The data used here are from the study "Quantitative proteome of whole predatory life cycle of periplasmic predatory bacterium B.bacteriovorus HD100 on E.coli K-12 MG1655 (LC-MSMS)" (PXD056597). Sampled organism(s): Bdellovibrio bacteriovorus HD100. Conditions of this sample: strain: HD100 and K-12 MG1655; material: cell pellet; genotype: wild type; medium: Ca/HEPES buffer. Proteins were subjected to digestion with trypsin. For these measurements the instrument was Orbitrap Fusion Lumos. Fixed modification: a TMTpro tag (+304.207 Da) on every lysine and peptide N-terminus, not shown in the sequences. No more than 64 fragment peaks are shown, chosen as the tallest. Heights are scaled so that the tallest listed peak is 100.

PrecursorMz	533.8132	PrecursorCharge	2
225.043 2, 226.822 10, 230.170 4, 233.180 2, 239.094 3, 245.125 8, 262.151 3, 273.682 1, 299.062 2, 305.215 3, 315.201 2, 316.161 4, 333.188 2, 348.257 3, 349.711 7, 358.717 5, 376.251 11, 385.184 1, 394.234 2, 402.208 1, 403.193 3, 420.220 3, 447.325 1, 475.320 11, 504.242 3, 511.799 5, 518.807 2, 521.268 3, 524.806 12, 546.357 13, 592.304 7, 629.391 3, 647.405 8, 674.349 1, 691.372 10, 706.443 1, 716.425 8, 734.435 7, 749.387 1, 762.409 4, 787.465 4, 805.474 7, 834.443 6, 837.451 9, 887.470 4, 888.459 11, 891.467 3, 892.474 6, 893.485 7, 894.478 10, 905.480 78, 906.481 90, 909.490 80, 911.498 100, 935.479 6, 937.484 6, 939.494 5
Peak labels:
| m/z | ion |
|---|---|
| 262.151 | y2 +SR |
| 333.188 | y3 +A |
| 420.220 | y4 +S |
| 521.268 | y5 +T |
| 592.304 | y6 +A |
| 691.372 | y7 +V |
| 376.251 | b1 +A |
| 475.320 | b2 +V |
| 546.357 | b3 +A |
| 647.405 | b4 +T |
| 734.435 | b5 +S |
| 805.474 | b6 +A |
| 245.125 | y2-NH3 |
| 316.161 | y3-NH3 |
| 402.208 | y4-H2O |
| 403.193 | y4-NH3 |
| 504.242 | y5-NH3 |
| 674.349 | y7-NH3 |
| 629.391 | b4-H2O |
| 716.425 | b5-H2O |
| 787.465 | b6-H2O |
| 348.257 | a1 |
| 447.325 | a2 |
| 706.443 | a5 |
| 524.806 | parent-H2O 2+ |
| 305.215 | intact tag |
Possible sequences:
#1 AVATSASR (almost certain, 99%)
Modifications: only the fixed ones; Elemental formula: C38[13C]7H80N12[15N]2O15; Precursor error: +1.4 ppm; Explained intensity: 23%; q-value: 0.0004; Taxon: Bdellovibrio bacteriovorus; Observed mass: 1065.612 Da; Residues the ladder does not order: S7-R8